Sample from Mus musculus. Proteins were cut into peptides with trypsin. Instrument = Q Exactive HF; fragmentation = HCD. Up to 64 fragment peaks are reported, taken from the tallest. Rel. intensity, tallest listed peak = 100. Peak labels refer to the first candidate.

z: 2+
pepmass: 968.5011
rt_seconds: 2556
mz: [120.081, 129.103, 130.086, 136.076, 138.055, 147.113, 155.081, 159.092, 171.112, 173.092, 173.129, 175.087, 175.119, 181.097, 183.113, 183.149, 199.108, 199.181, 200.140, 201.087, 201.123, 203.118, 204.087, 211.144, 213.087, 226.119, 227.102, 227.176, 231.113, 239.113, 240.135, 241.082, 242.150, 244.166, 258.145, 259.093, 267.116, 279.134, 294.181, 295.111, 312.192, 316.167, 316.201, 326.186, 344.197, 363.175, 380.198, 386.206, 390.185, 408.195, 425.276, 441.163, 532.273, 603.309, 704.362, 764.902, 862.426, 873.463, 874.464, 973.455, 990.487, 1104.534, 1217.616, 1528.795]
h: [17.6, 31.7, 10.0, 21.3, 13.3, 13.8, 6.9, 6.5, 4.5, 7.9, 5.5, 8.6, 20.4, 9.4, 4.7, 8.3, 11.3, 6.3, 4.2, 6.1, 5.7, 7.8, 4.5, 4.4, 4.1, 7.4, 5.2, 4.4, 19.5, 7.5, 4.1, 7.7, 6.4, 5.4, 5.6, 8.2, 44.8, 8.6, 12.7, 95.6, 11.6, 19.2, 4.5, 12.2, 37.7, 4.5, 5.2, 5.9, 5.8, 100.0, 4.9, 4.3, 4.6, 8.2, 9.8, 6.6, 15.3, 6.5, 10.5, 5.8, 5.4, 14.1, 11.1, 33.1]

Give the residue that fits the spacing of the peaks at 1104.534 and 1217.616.
The observed gap, 113.082, agrees with the residue mass of leucine or isoleucine (L/I), 113.084.

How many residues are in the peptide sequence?
A total of 17 residues.

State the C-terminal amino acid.
Lysine, symbol K.

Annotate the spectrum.
y1 (147.113) | y4 (532.273) | y5 (603.309) | y6 (704.362) | y8 (862.426) | y9 (990.487) | y10 (1104.534) | y11 (1217.616) | y14 (1528.795) | y14++ (764.902) | b2 (295.111) | b3 (408.195) | y1-H2O (129.103) | y1-NH3 (130.086) | y2-H2O (258.145) | y3-H2O (386.206) | y9-NH3 (973.455) | b2-CH4SO (231.113) | b3-CH4SO (344.197) | b3-H2O (390.185) | a2 (267.116) | a3 (380.198) | internal TA-H2O (155.081) | internal PT-CO (171.112) | internal TA (173.092) | internal PT-H2O (181.097) | internal IP-CO (183.149) | internal PT (199.108) | internal LL-CO (199.181) | internal IP (211.144) | internal LL (227.176) | internal IPT-H2O (294.181) | internal IPT (312.192) | internal IPTL (425.276) | immonium F (120.081)

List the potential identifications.
1) M(ox)FIPTLLNQGTTAQQEK (prob. 90%)